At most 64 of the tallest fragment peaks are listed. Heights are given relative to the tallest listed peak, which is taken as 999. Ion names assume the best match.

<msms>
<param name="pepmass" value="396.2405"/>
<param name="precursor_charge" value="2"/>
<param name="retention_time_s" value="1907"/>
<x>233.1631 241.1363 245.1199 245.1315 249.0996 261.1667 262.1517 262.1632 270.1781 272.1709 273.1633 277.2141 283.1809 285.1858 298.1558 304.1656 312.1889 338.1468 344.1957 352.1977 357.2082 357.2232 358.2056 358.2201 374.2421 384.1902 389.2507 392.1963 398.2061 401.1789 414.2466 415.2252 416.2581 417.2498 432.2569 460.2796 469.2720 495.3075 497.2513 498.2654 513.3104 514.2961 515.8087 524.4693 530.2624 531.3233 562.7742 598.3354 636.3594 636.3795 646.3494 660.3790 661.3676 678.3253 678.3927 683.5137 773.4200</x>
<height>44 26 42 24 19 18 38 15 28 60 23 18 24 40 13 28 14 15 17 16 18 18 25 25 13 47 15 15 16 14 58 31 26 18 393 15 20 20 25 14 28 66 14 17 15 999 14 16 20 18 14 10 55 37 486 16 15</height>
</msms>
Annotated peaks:
y(2) 262.1517
y(4) 432.2569
y(5) 531.3233
y(6) 678.3927
b(4) 417.2498
y(3)-H2O 357.2232
y(3)-NH3 358.2056
y(4)-H2O 414.2466
y(5)-H2O 513.3104
y(5)-NH3 514.2961
y(6)-H2O 660.3790
y(6)-NH3 661.3676
a(2) 233.1631
internal FVG 304.1656
Sequence: IFVGLSR
Certainty: very high
PTMs: none
Chemical formula: C37H62N10O9
Calculated mass: 790.4701 Da
Mass error: -4.6 ppm
Intensity explained: 71%
Cleavages seen: 5 of 6
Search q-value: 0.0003
Residues whose order the peaks leave open: S6-R7

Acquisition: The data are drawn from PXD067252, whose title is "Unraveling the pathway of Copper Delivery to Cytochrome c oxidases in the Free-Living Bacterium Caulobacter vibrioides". Species of origin: Caulobacter vibrioides NA1000. Experimental condition: strain: NA1000; material: whole cells. The digesting enzyme was trypsin. Acquired on timsTOF Pro.